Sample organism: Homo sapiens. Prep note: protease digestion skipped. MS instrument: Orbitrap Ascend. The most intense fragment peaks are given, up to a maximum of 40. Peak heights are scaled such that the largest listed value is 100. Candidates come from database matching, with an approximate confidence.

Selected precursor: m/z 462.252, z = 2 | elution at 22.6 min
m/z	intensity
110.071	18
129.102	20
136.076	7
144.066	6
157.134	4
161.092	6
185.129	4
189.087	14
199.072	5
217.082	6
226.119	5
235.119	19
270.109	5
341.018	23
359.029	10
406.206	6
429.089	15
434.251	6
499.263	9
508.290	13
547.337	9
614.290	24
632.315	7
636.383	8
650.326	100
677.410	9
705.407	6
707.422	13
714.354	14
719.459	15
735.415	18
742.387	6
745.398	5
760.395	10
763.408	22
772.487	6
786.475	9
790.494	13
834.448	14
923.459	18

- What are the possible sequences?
  DTAKPHIAA, probability 99%

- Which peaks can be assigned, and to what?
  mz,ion
110.07,Imm-H
157.13,int IA-CO
161.09,y2+
185.13,int IA
189.09,a2+
199.07,b2-H2O+
217.08,b2+
235.12,int PH
270.11,b3-H2O+
434.25,int AKPH
508.29,y5+
632.32,b6-H2O+
636.38,y6+
650.33,b6+
707.42,y7+
735.42,a7+
745.40,b7-H2O+
763.41,b7+
834.45,b8+

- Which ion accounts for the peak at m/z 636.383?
  What appears at m/z 636.383 is y6+, namely the last 6 residues (KPHIAA), charge 1+.